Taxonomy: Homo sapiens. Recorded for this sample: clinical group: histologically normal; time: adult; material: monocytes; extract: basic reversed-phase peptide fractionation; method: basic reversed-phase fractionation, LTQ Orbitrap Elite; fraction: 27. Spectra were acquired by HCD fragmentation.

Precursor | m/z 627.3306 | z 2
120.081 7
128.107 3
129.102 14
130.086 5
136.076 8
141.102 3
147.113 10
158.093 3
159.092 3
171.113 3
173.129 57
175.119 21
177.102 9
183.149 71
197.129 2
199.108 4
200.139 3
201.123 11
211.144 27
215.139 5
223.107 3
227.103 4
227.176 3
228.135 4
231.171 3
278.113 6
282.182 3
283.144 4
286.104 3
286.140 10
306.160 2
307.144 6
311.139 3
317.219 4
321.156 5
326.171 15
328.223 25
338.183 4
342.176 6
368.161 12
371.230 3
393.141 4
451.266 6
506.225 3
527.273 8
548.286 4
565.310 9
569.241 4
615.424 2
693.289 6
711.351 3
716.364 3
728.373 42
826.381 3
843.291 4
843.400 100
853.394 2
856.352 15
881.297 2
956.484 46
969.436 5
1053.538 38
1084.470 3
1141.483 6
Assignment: SIPIDYNLYR [very high]
Modified residues: none | Mass error: +1.2 ppm | Bond coverage: 8 of 9 | Measured neutral mass: 1252.647 Da
Fragment annotation: imm(Y) at 136.076, y1-NH3 at 158.093, a2 at 173.129, y1 at 175.119, int(IP-CO) at 183.149, int(NL-CO) at 200.139, b2 at 201.123, int(IP) at 211.144, int(NL) at 228.135, int(YN) at 278.113, y2-NH3 at 321.156, int(PID) at 326.171, y2 at 338.183, int(DYN) at 393.141, y3 at 451.266, int(IDYN) at 506.225, y8++ at 527.273, y4-NH3 at 548.286, y4 at 565.310, y5-NH3 at 711.351, int(PIDYNL) at 716.364, y5 at 728.373, y6-NH3 at 826.381, y6 at 843.400, y7 at 956.484, y8 at 1053.538